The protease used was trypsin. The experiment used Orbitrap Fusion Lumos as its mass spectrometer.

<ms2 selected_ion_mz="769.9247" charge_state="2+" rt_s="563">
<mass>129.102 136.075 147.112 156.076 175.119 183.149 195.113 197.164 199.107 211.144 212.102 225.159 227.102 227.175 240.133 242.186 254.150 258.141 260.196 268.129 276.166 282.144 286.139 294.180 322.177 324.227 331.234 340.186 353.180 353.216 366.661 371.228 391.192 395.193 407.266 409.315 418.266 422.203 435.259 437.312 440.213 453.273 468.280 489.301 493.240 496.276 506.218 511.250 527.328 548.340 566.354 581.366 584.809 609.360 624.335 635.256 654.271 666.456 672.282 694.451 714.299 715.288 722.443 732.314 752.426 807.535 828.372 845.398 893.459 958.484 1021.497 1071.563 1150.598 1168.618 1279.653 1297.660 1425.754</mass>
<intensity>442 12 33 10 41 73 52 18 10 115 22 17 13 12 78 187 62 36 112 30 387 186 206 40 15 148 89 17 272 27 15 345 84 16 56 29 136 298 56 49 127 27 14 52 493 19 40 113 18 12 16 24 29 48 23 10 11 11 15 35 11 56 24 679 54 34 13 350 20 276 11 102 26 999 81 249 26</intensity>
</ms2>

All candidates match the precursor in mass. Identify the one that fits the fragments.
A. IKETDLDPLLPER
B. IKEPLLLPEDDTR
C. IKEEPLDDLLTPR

Best fit: B
Matches among the b and y ions: 7 for A, 20 for B and 7 for C.

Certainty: high, 99%
Interpreted peaks: 175.12 = y1, 183.15 = internal PL-CO, 199.11 = internal EP-CO, 211.14 = internal PL, 225.16 = b2-NH3, 227.10 = internal EP, 227.18 = internal LL, 242.19 = b2, 276.17 = y2, 322.18 = internal EPL-H2O, 324.23 = internal PLL, 340.19 = internal EPL, 353.22 = b3-H2O, 366.66 = y6++, 371.23 = b3, 391.19 = y3, 437.31 = internal PLLL, 453.27 = internal EPLL, 468.28 = b4, 506.22 = y4, 581.37 = b5, 584.81 = y10++, 635.26 = y5, 666.46 = a6, 694.45 = b6, 714.30 = y6-H2O, 715.29 = y6-NH3, 732.31 = y6, 807.54 = b7, 828.37 = y7-NH3, 845.40 = y7, 958.48 = y8, 1071.56 = y9, 1150.60 = y10-H2O, 1168.62 = y10, 1279.65 = y11-H2O, 1297.66 = y11, 1425.75 = y12